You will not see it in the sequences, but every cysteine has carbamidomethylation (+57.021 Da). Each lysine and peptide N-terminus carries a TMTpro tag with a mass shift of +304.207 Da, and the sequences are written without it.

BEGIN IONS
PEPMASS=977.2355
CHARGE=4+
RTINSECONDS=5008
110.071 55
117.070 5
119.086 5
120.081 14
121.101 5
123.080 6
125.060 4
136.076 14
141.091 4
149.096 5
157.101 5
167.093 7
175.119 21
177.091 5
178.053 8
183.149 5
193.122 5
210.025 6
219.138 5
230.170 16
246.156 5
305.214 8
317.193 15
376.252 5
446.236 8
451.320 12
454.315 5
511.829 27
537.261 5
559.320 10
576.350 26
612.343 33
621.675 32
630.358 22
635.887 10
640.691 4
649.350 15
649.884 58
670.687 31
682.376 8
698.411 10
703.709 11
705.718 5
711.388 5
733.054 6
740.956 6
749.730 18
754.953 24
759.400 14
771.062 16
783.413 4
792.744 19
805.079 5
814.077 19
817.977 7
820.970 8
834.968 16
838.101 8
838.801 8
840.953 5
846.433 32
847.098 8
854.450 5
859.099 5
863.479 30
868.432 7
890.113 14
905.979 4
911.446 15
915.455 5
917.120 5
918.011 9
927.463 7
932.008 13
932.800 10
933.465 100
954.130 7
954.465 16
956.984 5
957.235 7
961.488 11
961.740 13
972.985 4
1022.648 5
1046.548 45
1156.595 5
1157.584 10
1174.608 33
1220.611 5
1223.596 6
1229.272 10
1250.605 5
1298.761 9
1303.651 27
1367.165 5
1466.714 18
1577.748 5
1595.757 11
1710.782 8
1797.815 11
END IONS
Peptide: AKVDEFPLCGHM[Oxidation]VSDEYEQLSSEALEAAR (99%)
Modifications: oxidation on M12 | Molecular formula: C156[13C]14H267N39[15N]4O57S2 | Theoretical neutral mass: 3904.9109 Da | Precursor mass error: +0.5 ppm | Explained intensity: 70% | Observed mass: 3904.913 Da
Marked peaks: y1 +R 175.12, y2 +A 246.16, y3 +A 317.19, y4 +E 446.24, y5 +L 559.32, y6 +A 630.36, y7 +E 759.40, y8 +S 846.43, y9 +S 933.47, y10 +L 1046.55, y11 +Q 1174.61, y12 +E 1303.65, y13 +Y 1466.71, y14 +E 1595.76, y15 +D 1710.78, y16 +S 1797.82, b1 +A 376.25, b3(2+) +KV 454.32, b4 +D 1022.65, b4(2+) 511.83, b5(2+) +E 576.35, b6 +F 1298.76, b6(2+) 649.88, b7(2+) +P 698.41, b8(2+) +L 754.95, b9(2+) +C 834.97, b10(2+) +G 863.48, b11(2+) +H 932.01, b11(3+) 621.68, b12(3+) +M[Oxidation] 670.69, b13(3+) +V 703.71, b15(3+) +SD 771.06, b16(2+) +E 1220.61, b16(3+) 814.08, b17(3+) +Y 868.43, b18(3+) +E 911.45, b19(3+) +Q 954.13, y6-H2O 612.34, y9-H2O 915.46, y11-H2O 1156.60, y11-NH3 1157.58, y14-H2O 1577.75, parent-NH3(4+) 972.99, H immonium 110.07, F immonium 120.08, Y immonium 136.08, intact tag 305.21, b19(3+) 13C 954.47

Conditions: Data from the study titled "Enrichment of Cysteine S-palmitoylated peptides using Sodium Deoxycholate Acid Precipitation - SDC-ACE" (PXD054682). Organisms in this study: Acyrthosiphon pisum and Mus musculus. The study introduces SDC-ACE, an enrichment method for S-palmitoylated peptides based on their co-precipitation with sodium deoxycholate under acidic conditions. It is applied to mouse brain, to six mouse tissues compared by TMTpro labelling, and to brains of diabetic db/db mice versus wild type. Sample conditions: material: tissue membrane protein fraction (pooled TMT mix of six tissues); tmt channels: kidney, heart, brain, liver, brown adipose tissue, white adipose tissue (2 replicates each), tissue mixture; extract: SDC-ACE enriched de-palmitoylated peptides; method: TMTpro labelling, high pH RP fractionation, Orbitrap Exploris 480, HCD; fraction: high pH fraction 04. Digestion of the proteins employed trypsin. The peptide ions were fragmented by HCD.